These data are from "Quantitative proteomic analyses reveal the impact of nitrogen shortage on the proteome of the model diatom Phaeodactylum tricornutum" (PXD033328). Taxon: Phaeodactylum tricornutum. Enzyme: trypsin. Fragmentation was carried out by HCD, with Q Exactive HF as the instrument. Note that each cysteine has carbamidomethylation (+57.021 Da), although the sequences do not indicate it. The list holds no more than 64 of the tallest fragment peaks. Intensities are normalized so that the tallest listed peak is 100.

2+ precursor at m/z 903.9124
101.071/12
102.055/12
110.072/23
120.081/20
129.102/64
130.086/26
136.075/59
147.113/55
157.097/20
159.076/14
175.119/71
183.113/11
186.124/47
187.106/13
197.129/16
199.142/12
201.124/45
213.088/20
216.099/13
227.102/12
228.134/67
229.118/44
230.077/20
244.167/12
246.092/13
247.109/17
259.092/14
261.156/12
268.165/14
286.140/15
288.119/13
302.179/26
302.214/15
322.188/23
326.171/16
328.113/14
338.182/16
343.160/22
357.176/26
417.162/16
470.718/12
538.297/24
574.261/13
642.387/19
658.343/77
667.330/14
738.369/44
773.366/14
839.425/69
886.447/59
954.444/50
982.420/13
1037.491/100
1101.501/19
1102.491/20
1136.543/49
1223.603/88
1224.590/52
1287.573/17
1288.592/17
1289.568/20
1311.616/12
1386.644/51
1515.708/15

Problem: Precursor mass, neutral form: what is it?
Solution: 1805.810 Da. Working: subtract the proton mass 1.00728 from the m/z, then multiply by 2.

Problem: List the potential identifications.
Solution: AGVEYSVM[Oxidation]DTAESLYR (0.99)

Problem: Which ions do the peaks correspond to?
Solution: 101.071 (a(2)) | 102.055 (E immonium) | 136.075 (Y immonium) | 175.119 (y(1)) | 228.134 (b(3)) | 286.140 (internal GVE) | 288.119 (internal DTA) | 338.182 (y(2)) | 357.176 (b(4)) | 417.162 (internal DTAE) | 538.297 (y(4)) | 738.369 (y(6)) | 839.425 (y(7)) | 954.444 (y(8)) | 1037.491 (y(9)-CH4SO) | 1287.573 (y(11)) | 1386.644 (y(12)-CH4SO)

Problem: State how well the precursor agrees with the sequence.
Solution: With a calculated m/z of 903.9144, the error comes to -2.2 ppm.

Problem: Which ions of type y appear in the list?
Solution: y1, y2, y4, y6, y7, y8 and y11.